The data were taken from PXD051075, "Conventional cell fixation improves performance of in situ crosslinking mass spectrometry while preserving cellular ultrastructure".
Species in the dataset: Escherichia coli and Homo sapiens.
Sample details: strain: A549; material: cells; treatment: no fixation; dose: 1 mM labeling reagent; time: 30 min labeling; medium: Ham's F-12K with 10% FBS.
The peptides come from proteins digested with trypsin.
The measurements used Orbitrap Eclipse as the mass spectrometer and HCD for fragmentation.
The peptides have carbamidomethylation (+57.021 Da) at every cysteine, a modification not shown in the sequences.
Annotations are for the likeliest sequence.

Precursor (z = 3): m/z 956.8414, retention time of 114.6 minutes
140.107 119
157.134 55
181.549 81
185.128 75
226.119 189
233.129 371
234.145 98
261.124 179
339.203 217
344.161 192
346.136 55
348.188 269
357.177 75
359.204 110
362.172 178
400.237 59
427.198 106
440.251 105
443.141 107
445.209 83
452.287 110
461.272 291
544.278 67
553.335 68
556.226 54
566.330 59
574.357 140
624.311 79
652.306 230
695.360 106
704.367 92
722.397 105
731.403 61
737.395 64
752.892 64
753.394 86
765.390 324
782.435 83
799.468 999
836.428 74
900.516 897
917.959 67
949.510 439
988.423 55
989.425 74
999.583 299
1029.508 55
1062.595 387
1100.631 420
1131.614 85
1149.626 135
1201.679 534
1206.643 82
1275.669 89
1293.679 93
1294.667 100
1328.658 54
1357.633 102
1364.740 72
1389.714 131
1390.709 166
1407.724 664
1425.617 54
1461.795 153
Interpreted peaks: y7 = 799.468, y8 = 900.516, b13 = 1407.724, y11 = 1201.679, b8 = 949.510, y10 = 1100.631, b9 = 1062.595, internal-PY-CO = 233.129, b7 = 765.390, y9 = 999.583, y4 = 461.272, y3 = 348.188, b6 = 652.306, internal-PQI = 339.203, internal-PYT-H2O = 344.161, internal-PQ = 226.119, internal-PY = 261.124, internal-PYT = 362.172, b13-NH3 = 1390.709, y13 = 1461.795, y5 = 574.357, b10 = 1149.626, b13-H2O = 1389.714, internal-PQII = 452.287, b13-H2O 2+ = 695.360, internal-TPQI = 440.251, y13-H2O 2+ = 722.397, y2 = 234.145, b12 = 1293.679, b13 2+ = 704.367, b12-H2O = 1275.669, b14 2+ M+1 = 753.394, b10-H2O = 1131.614, y7-NH3 = 782.435, b11 = 1206.643, a6 = 624.311, b2 = 185.128, y12 = 1364.740, b14 2+ = 752.892, a7 = 737.395, y13 2+ = 731.403, internal-PQIIN = 566.330, y7 2+ = 400.237, a2 = 157.134, internal-SGSN = 346.136
Candidates:
- IAESNHIK[Propionyl]LSGSNPYTTVTPQIINSK 0.90
Mods: propionylation on K8 | Molecular formula: C126H206N34O42 | Monoisotopic mass: 2867.5029 Da | Error: -0.2 ppm | Cleavages seen: 19 of 25 | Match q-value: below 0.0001 | Protein match: Alpha-actinin-4 (ACTN4, O43707) | Protein positions: 597-622 | Taxon: Homo sapiens | Measured neutral mass: 2867.502 Da